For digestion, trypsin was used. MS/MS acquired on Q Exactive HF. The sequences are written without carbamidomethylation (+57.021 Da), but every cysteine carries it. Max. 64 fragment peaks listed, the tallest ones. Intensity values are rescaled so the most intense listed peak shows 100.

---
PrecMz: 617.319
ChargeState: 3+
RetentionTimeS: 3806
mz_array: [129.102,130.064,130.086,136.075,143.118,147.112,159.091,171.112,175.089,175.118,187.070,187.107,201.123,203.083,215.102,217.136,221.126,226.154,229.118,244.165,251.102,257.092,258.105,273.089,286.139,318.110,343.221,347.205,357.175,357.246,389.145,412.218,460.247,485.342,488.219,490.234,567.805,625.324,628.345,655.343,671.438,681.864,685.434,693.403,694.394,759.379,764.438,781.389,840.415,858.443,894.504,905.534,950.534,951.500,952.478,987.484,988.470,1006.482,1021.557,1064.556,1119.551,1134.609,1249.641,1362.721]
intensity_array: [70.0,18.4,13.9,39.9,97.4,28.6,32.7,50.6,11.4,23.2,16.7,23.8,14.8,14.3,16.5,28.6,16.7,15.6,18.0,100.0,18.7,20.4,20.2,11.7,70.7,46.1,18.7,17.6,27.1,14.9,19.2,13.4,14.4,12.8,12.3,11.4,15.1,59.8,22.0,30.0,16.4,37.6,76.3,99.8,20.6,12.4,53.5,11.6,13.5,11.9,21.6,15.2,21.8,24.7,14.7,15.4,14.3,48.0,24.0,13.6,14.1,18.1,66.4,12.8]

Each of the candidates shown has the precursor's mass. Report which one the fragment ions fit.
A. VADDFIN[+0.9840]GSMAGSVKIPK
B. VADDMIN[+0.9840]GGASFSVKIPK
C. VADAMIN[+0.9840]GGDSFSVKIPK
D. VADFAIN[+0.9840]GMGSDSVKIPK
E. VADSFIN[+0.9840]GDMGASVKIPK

The answer is C, VADAMIN[+0.9840]GGDSFSVKIPK. How many b and y ions does each candidate match? 8 for A, 9 for B, 17 for C, 8 for D and 8 for E.

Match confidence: 0.99
Fragment ions:
ion	m/z
y2	244.165
a2	143.118
b3	286.139
y1-H2O	129.102
y12	1249.641
y12^2	625.324
b2	171.112
int(DAM)	318.110
y13^2	681.864
y1	147.112
b4	357.175
int(ADAM)	389.145
y11	1134.609
y6	671.438
y2-H2O	226.154
y8	905.534
y11^2	567.805
y3	357.246
y1-NH3	130.086
y16^2	840.415
y4	485.342
y13	1362.721
b5	488.219